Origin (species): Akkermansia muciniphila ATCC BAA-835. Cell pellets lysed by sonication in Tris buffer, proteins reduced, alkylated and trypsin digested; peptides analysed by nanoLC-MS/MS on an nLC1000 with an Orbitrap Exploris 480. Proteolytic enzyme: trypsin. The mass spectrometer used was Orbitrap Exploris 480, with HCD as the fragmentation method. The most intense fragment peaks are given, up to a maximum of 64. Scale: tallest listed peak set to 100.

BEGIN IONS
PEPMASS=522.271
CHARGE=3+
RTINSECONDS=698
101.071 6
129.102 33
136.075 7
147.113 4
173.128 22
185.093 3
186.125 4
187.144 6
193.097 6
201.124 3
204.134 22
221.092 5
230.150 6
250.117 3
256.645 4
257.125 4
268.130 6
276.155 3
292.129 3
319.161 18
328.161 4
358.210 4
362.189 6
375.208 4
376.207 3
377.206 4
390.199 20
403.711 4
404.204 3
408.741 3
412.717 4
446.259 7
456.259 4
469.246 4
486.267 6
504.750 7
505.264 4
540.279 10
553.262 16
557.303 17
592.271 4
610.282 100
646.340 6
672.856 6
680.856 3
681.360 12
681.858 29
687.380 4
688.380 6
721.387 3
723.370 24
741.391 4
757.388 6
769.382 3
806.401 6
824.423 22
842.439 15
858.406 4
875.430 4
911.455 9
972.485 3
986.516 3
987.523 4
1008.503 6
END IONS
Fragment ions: 147.113 -> y1, 204.134 -> y2, 319.161 -> y3, 390.199 -> y4, 553.262 -> y5, 610.282 -> y6, 723.370 -> y7, 362.189 -> y7 2+, 824.423 -> y8, 412.717 -> y8 2+, 911.455 -> y9, 1008.503 -> y10, 504.750 -> y10 2+, 540.279 -> y11 2+, 230.150 -> b2, 358.210 -> b3, 486.267 -> b4, 557.303 -> b5, 741.391 -> b7, 842.439 -> b8, 129.102 -> y1-H2O, 186.125 -> y2-H2O, 268.130 -> y5-H2O 2+, 592.271 -> y6-H2O, 806.401 -> y8-H2O, 403.711 -> y8-H2O 2+, 404.204 -> y8-NH3 2+, 469.246 -> b4-NH3, 185.093 -> int(PS), 193.097 -> int(GY-CO), 221.092 -> int(GY), 257.125 -> int(QQ), 292.129 -> int(GYA), 328.161 -> int(QQA), 456.259 -> int(KQQA), 101.071 -> immonium Q, 136.075 -> immonium Y
Peptide: TKQQAPSTIGYADGK
Reliability: 0.99
Modified residues: none
Formula: C67H109N19O24
Share of listed intensity explained: 72%
Cleavages seen: 13 of 14
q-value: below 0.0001
Source protein: Superoxide dismutase (Amuc_1592, B2ULM5)
Location: 2-16
Measured neutral mass: 1563.791 Da
Order taken from the database: T1-K2